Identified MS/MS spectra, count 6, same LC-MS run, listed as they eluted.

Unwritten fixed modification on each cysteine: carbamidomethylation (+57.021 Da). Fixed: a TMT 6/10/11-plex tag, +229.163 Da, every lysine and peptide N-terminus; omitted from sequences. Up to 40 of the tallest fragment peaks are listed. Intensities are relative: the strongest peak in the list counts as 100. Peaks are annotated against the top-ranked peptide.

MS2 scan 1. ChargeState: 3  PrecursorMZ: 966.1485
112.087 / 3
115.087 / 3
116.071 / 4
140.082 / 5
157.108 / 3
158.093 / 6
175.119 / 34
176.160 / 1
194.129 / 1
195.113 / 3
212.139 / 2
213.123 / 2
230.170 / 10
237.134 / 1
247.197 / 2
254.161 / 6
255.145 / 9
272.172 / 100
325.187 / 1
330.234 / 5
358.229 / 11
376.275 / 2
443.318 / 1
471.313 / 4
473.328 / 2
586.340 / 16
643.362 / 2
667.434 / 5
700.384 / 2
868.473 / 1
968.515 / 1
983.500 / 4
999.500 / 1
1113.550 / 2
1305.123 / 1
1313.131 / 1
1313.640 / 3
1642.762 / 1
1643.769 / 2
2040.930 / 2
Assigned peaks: y1 +R = 175.119, y2 +P = 272.172, b1 +Q = 358.229, b2 +L = 471.313, b3 +D = 586.340, b4 +G = 643.362, b5 +G = 700.384, b7 +PA = 868.473, b8 +D = 983.500, b23^2+ = 1313.131, y1-H2O = 157.108, y1-NH3 = 158.093, y2-H2O = 254.161, y2-NH3 = 255.145, a1 = 330.234, a2 = 443.318, int. PVQ = 325.187, imm. R-NH3 = 112.087, tag ion = 230.170, b23^2+ iso1 = 1313.640
Proposed sequence: QLDGGPADESGPRPVQYVESTPDPR, probability 0.90
Modifications: only the fixed ones; Cleavages seen: 9 of 24; Taxon: Mus musculus; Order taken from the database: P6-A7, E9-D23

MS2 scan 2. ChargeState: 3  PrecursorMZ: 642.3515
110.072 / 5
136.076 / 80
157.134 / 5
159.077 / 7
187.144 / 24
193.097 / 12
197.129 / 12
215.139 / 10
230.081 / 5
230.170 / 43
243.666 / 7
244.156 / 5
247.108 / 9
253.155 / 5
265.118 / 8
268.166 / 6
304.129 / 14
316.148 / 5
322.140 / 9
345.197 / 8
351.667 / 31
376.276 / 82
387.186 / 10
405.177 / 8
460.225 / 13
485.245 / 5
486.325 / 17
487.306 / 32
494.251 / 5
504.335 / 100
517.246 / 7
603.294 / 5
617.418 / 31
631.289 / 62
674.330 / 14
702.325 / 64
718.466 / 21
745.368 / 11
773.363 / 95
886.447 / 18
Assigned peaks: y1 +K = 376.276, y2 +Q = 504.335, y3 +I = 617.418, y4 +T = 718.466, b1 +D = 345.197, b2 +D = 460.225, b3 +G = 517.246, b4 +N = 631.289, b5 +A = 702.325, b6 +A = 773.363, b7 +I = 886.447, y2-H2O = 486.325, y2-NH3 = 487.306, y2-NH3^2+ = 244.156, a4 = 603.294, a5 = 674.330, a6 = 745.368, int. TG = 159.077, int. IT-CO = 187.144, int. IT-H2O = 197.129, int. IT = 215.139, int. YT-H2O = 247.108, int. YT = 265.118, int. TGY-H2O = 304.129, int. TGY = 322.140, imm. Y = 136.076, tag ion = 230.170
Proposed sequence: DDGNAAITGYTIQK, probability 0.99
Modifications: only the fixed ones; Cleavages seen: 11 of 13; Taxon: Mus musculus; Order taken from the database: T8-Y10

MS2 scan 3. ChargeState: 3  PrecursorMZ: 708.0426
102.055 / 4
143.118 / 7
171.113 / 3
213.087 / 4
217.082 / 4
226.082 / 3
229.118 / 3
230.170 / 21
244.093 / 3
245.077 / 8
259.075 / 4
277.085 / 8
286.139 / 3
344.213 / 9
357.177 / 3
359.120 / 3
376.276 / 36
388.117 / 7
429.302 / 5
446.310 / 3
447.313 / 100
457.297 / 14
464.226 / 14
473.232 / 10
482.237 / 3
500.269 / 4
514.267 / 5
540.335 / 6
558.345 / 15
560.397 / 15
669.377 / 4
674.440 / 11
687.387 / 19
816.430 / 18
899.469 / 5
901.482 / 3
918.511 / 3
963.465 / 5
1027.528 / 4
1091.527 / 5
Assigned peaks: y1 +K = 376.276, y2 +A = 447.313, y3 +I = 560.397, y4 +N = 674.440, y6 +DE = 918.511, b1 +N = 344.213, b2 +L = 457.297, b3 +T = 558.345, b4 +E = 687.387, b5 +E = 816.430, b6 +M(ox) = 963.465, b8 +AG = 1091.527, y6-NH3 = 901.482, b3-H2O = 540.335, b4-H2O = 669.377, b6-CH4SO = 899.469, b8-CH4SO = 1027.528, a2 = 429.302, int. GL-CO = 143.118, int. GL = 171.113, int. DE-CO = 217.082, int. EN-H2O = 226.082, int. LD = 229.118, int. EN = 244.093, int. DE = 245.077, int. EM(ox)-H2O = 259.075, int. EM(ox) = 277.085, int. GLD = 286.139, int. ENI = 357.177, int. DEN = 359.120, imm. E = 102.055, tag ion = 230.170
Proposed sequence: NLTEEM(ox)AGLDENIAK, probability 0.99
Modifications: oxidation on M6; Cleavages seen: 12 of 14; Order taken from the database: A7-G8, D10-E11

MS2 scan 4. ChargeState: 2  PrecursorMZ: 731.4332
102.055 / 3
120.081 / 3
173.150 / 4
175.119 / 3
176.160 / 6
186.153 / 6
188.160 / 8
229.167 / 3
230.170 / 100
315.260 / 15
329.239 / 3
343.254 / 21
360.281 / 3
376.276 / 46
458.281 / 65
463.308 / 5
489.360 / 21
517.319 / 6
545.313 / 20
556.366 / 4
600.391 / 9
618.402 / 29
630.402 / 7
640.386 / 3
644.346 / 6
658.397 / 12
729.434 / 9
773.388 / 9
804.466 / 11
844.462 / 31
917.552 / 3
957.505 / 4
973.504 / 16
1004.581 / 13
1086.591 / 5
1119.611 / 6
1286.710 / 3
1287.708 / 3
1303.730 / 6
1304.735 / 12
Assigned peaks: y1 +K = 376.276, y2 +L = 489.360, y3 +E = 618.402, y5 +AD = 804.466, y6 +L = 917.552, y7 +S = 1004.581, y8 +D = 1119.611, b1 +L = 343.254, b2 +D = 458.281, b3 +S = 545.313, b4 +L = 658.397, b5 +A = 729.434, b6 +D = 844.462, b7 +E = 973.504, b8 +L = 1086.591, y3-H2O = 600.391, b4-H2O = 640.386, a1 = 315.260, a3 = 517.319, a4 = 630.402, imm. E = 102.055, tag ion = 230.170
Proposed sequence: LDSLADELK, probability 0.99
Modifications: only the fixed ones; Cleavages seen: 8 of 8; Taxon: Mus musculus; Order taken from the database: none

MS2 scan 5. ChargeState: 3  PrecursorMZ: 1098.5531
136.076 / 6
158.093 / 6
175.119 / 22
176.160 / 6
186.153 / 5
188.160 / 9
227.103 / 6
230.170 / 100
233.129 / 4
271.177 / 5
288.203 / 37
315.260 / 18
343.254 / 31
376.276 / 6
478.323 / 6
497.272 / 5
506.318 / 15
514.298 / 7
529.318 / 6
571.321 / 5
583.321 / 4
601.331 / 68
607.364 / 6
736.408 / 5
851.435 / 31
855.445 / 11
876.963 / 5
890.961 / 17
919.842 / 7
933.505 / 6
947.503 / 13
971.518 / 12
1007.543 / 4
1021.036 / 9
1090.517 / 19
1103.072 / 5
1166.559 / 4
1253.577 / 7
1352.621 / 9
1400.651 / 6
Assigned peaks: y1 +R = 175.119, y2 +L = 288.203, y4 +PE = 514.298, y5 +S = 601.331, y9 = 1090.517, y10 +Y = 1253.577, y11 +F = 1400.651, y14^2+ +KAL = 971.518, b1 +L = 343.254, b2 +Y = 506.318, b3 +T = 607.364, b4 +E = 736.408, b5 +D = 851.435, b7 +WE = 1166.559, b9 +AD = 1352.621, b10^2+ +K = 855.445, b11^2+ +A = 890.961, b12^2+ +L = 947.503, b13^2+ +F = 1021.036, y1-NH3 = 158.093, y2-NH3 = 271.177, y4-NH3 = 497.272, y5-H2O = 583.321, a1 = 315.260, a2 = 478.323, int. PE = 227.103, imm. Y = 136.076, tag ion = 230.170
Proposed sequence: LYTEDWEADKALFYPYNDSPELR, probability 0.99
Modifications: only the fixed ones; Cleavages seen: 16 of 22; Order taken from the database: W6-E7, A8-D9, P15-D18, P20-E21

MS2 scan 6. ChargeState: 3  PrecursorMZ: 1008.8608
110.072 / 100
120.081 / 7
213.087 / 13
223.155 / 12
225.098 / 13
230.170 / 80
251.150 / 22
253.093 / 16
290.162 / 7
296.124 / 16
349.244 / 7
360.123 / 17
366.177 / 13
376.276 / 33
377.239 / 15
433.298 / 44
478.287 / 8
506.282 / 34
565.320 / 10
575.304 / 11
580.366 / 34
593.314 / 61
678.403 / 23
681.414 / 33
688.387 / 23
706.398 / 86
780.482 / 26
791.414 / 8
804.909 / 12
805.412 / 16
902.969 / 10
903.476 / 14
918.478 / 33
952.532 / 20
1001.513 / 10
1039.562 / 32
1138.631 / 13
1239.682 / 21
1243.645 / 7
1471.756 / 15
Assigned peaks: y1 +K = 376.276, y2 +G = 433.298, y3 +F = 580.366, y4 +T = 681.414, y5 +V = 780.482, y7 +GD = 952.532, y8 +S = 1039.562, y9 +V = 1138.631, y10 +T = 1239.682, b1 +F = 377.239, b2 +E = 506.282, b3 +S = 593.314, b4 +I = 706.398, b6 +PD = 918.478, b3-H2O = 575.304, b4-H2O = 688.387, b7-CH4SO = 1001.513, b9-CH4SO = 1243.645, b11-CH4SO = 1471.756, a1 = 349.244, a2 = 478.287, a3 = 565.320, a4 = 678.403, int. PD = 213.087, int. HL-CO = 223.155, int. DH-CO = 225.098, int. HL = 251.150, int. DH = 253.093, int. PDM(ox) = 360.123, int. LDH = 366.177, imm. H = 110.072, imm. F = 120.081, tag ion = 230.170
Proposed sequence: FESIPDM(ox)LELDHLTVSGDVTFGK, probability 0.99
Modifications: oxidation on M7; Cleavages seen: 14 of 22; Taxon: Mus musculus; Order taken from the database: P5-D6, M7-L13, G17-D18

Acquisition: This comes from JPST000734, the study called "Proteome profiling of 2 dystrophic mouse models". Sample: Mus musculus. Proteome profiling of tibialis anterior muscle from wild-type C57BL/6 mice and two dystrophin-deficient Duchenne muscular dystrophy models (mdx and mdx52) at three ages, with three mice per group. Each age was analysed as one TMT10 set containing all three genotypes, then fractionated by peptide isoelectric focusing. The sample was digested using trypsin. Fragmentation by HCD; spectra measured on Q Exactive.